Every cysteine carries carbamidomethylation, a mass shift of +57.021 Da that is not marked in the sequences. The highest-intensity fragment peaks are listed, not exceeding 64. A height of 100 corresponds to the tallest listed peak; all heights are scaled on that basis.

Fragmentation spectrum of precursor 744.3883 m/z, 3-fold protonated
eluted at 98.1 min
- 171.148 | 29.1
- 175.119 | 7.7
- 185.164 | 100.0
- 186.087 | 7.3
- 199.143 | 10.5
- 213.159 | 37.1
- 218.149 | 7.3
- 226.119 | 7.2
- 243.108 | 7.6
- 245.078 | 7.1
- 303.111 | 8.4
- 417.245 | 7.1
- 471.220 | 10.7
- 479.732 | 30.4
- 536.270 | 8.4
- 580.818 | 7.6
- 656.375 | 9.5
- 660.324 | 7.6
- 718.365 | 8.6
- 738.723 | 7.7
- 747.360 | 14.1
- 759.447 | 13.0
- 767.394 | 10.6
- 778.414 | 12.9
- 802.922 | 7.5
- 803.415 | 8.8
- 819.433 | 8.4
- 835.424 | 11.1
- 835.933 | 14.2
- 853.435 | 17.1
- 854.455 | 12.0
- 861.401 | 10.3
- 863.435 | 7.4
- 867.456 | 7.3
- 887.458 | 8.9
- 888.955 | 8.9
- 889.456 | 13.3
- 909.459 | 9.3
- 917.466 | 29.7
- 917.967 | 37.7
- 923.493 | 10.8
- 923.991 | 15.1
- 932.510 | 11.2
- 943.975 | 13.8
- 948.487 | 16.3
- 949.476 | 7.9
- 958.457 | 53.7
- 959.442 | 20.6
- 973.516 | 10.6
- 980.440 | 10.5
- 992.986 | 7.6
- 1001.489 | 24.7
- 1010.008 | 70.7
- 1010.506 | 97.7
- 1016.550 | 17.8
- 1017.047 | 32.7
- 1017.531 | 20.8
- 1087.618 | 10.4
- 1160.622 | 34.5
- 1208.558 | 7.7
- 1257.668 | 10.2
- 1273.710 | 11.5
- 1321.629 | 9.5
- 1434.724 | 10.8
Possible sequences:
1. LVGQGATAVLLDLPNSGGEAQAK and a sodium ion in place of a proton (+21.982 Da), position not fixed by the fragments (confidence 90%)
Ion assignments:
218.15,y(2) +AK
417.25,y(4) +AQ
660.32,y(7) +GGE
747.36,y(8) +S
861.40,y(9) +N
958.46,y(10) +P
479.73,y(10)^2
536.27,y(11)^2 +L
1208.56,y(12) +D[+21.9819]
1321.63,y(13) +L
1434.72,y(14) +L
767.39,y(15)^2 +V
802.92,y(16)^2 +A
853.44,y(17)^2 +T
888.96,y(18)^2 +A
917.47,y(19)^2 +G
1010.01,y(21)^2 +GQ
213.16,b(2) +LV
1160.62,b(12)
1273.71,b(13) +L
471.22,y(10)-NH3^2
1001.49,y(21)-NH3^2
185.16,a(2)
738.72,p-NH3^3
186.09,internal-GQ
243.11,internal-GQG
889.46,y(18)^2 isotope
917.97,y(19)^2 isotope
1010.51,y(21)^2 isotope

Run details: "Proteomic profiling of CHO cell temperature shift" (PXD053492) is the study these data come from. Source organism: Cricetulus griseus. Sample details: strain: CHO-K1 (monoclonal antibody producing); material: cells; medium: SFM-II; treatment: temperature shift to 31 °C. The digesting enzyme was trypsin. The spectra come from Orbitrap Eclipse, and fragmentation was by HCD.